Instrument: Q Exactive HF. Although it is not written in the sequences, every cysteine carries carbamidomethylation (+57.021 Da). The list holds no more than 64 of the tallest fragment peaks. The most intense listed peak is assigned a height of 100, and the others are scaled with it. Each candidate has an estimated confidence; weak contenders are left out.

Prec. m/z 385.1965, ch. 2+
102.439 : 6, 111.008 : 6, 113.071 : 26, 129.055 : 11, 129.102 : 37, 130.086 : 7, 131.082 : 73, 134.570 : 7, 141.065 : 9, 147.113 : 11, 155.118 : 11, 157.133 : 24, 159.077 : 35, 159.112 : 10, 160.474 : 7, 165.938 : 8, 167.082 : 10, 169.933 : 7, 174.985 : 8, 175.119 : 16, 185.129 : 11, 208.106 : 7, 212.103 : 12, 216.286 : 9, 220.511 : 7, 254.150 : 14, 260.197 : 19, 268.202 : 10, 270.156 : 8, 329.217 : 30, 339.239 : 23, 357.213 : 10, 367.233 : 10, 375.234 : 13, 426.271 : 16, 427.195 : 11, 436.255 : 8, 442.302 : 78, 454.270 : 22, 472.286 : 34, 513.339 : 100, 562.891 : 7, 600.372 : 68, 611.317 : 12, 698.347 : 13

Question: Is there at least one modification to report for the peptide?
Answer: Yes, it is modified: phosphorylation on S5.

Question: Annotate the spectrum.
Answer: y(5)-H3PO4 513.339, y(4)-H3PO4 442.302, a(2) 131.082, y(6)-H3PO4 600.372, y(1)-H2O 129.102, b(2) 159.077, y(3)-H3PO4 329.217, int. AI-CO 157.133, y(2) 260.197, y(6) 698.347, b(3)-H2O 212.103, y(5) 611.317, y(1) 147.113, y(3) 427.195, int. AI 185.129, b(2)-H2O 141.065, y(1)-NH3 130.086

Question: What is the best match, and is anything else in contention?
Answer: ASAIS[+79.9663]IK [firm, 99%]

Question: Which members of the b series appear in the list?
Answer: b2.

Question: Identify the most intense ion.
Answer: At m/z 513.339 the ion is y(5)-H3PO4, which denotes the last 5 residues (AISIK), charge 1+ after loss of phosphoric acid.

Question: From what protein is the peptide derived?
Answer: PEST proteolytic signal-containing nuclear protein (PCNP, Q8WW12), residues 83 to 89.